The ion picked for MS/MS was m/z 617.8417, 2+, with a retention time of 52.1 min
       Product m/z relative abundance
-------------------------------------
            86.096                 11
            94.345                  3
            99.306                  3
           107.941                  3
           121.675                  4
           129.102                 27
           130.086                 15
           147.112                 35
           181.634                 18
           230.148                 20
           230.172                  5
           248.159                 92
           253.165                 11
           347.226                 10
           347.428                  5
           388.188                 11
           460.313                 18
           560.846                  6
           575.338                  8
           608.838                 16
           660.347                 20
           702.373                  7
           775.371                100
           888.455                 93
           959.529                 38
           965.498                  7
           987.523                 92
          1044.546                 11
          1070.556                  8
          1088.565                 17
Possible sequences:
  IRFQDDLVTK | 0.99
Molecular formula: C55H91N15O17
Calculated mass: 1233.6717 Da
Matched intensity: 91%
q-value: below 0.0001
Source protein: ATP synthase protein MI25 (ATP4, Q04613)
Location: 144-153
Species: Arabidopsis thaliana
Neutral mass: 1233.669 Da
Peak labels: y1 147.112, y2 248.159, y3 347.226, y4 460.313, y5 575.338, y8 965.498, b5 660.347, b6 775.371, b6++ 388.188, b7 888.455, b8 987.523, b9 1088.565, y1-H2O 129.102, y1-NH3 130.086, y2-H2O 230.148, b2-NH3 253.165, b9-H2O 1070.556, a8 959.529, precursor-H2O++ 608.838, immonium L/I 86.096

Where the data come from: The specimen is from Arabidopsis thaliana. The sample: genotype: DCS1 overexpression (YFP tag); treatment: immunoprecipitation bait DCS1 (YFP tag). Proteins were subjected to digestion with trypsin. These are HCD spectra acquired on Orbitrap Fusion.